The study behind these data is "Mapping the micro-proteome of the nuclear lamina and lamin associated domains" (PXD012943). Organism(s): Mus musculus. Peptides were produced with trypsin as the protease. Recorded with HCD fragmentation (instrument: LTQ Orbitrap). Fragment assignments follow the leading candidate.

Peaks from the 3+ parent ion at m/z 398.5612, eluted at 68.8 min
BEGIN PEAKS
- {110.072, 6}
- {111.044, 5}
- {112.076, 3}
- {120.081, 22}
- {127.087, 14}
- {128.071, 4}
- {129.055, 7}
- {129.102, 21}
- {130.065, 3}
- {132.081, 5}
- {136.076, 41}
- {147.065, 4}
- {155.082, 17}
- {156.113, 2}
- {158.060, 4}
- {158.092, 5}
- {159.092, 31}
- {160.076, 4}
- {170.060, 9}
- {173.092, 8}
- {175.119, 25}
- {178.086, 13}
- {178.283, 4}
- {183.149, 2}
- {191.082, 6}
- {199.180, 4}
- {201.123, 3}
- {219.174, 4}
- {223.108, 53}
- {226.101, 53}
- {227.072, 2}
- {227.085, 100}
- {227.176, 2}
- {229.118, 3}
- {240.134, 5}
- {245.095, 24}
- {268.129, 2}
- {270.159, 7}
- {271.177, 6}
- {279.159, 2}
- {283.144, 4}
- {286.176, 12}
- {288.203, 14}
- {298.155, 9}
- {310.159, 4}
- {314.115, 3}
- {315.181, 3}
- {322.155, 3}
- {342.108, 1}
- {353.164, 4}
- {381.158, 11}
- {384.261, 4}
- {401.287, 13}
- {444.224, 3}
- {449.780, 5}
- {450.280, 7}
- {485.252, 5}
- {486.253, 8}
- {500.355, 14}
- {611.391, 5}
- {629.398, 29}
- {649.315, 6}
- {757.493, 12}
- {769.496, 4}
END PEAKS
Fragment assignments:
175.119  y1+
288.203  y2+
401.287  y3+
500.355  y4+
629.398  y5+
757.493  y6+
283.144  b4++
158.092  y1-NH3+
271.177  y2-NH3+
384.261  y3-NH3+
611.391  y5-H2O+
223.108  a2+
444.224  internal-WKE
136.076  Imm-Y
159.092  Imm-W
Proposed sequence: SYWKEVLLR
Confidence: 0.99
Molecular formula: C57H88N14O14 | Error: +1.1 ppm | Matched intensity: 36% | Bonds covered: 6 of 8 | Protein match: Histone acetyltransferase KAT7 (Kat7, Q5SVQ0) | Protein positions: 523-531 | Neutral mass: 1192.662 Da